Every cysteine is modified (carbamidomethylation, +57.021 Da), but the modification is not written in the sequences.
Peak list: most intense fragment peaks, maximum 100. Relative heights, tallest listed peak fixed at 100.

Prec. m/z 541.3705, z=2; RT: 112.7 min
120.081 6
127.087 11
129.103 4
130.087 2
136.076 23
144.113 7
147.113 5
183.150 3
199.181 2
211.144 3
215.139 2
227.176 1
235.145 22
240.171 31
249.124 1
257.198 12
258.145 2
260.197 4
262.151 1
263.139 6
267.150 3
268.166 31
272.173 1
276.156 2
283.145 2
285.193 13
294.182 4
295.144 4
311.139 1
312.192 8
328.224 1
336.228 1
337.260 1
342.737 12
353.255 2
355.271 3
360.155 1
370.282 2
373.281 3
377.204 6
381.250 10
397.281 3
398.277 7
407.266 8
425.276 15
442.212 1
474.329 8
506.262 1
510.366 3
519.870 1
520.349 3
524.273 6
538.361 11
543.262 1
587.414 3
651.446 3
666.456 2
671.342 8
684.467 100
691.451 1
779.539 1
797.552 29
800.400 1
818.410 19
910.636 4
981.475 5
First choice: K[+43.0058]LIPITIIK, very likely, 85%
Explained intensity: 62%; Backbone bonds with an ion: 8 of 8; From protein: Target of Nesh-SH3 (ABI3BP, Q7Z7G0); Location: 239-247; Taxon: Homo sapiens
Annotated peaks:
y1-H2O	129.103
y1-NH3	130.087
a1	144.113
y1	147.113
int. IP-CO	183.150
int. LI-CO	199.181
int. IP	211.144
int. IT	215.139
int. LI	227.176
a2	257.198
y2	260.197
b2-NH3	268.166
b2	285.193
int. PIT-H2O	294.182
int. PIT	312.192
int. ITI	328.224
y6++	342.737
y3-H2O	355.271
a3	370.282
y3	373.281
b3-NH3	381.250
b3	398.277
int. IPIT	425.276
y4	474.329
int. PITII	538.361
y5	587.414
y6-H2O	666.456
y6	684.467
b6-H2O	691.451
y7-H2O	779.539
y7	797.552
y8	910.636

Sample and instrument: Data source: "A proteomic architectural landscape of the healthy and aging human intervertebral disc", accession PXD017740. Derived from Homo sapiens. Sample conditions: material: intervertebral disc; extract: 4M guanidine hydrochloride extract, tryptic peptides; fraction: high pH reversed-phase fraction 2. Digestion was done with trypsin. Mass spectrometer: Orbitrap Fusion Lumos. Fragmentation method: HCD.